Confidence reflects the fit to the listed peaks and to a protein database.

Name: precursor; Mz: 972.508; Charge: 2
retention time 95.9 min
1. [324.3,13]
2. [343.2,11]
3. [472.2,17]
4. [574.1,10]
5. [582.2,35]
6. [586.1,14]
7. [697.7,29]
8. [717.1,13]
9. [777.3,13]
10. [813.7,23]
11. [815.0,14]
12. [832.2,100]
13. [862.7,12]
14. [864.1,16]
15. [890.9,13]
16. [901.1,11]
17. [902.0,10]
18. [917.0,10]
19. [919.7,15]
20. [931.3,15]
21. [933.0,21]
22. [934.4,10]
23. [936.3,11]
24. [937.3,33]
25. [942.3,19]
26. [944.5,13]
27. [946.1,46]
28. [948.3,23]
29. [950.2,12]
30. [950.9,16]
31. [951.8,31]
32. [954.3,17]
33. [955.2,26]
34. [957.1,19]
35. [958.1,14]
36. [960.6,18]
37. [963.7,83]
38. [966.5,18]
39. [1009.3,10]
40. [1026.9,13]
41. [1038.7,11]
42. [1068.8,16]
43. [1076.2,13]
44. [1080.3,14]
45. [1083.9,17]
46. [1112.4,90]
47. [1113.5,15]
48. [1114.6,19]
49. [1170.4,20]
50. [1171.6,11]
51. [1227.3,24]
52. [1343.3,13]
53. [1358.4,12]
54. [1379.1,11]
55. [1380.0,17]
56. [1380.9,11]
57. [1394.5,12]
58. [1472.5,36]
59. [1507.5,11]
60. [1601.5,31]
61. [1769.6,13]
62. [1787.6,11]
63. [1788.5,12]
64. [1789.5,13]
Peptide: [TMT6plex]-IENMDTFSNLLYVR, probability 0.99
Modified residues: a TMT 6/10/11-plex tag on the N-terminus | Molecular formula: C84[13C]4H139N20[15N]O26S | Theoretical neutral mass: 1943.0025 Da | Source protein: Cell division cycle protein 23 homolog (Cdc23, Q8BGZ4) | Protein's organism: Mus musculus
Labelled peaks: y6 at 777.3, y7 at 864.1, y9 at 1112.4, y10 at 1227.3, y11 at 1358.4, y12 at 1472.5, y13 at 1601.5, b1 at 343.2, b2 at 472.2, b3 at 586.1, b4 at 717.1, b5 at 832.2, b6 at 933.0, b7 at 1080.3, b10 at 1394.5, b11 at 1507.5, b13 at 1769.6, b5-NH3 at 815.0, parent-H2O++ at 963.7, y9 iso1 at 1113.5

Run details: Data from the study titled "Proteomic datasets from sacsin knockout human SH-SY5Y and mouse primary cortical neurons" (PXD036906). Sample: Mus musculus. Protease for the digest: trypsin. The fragmentation method was CID. Fragment masses are of low resolution, good to about 0.5 m/z.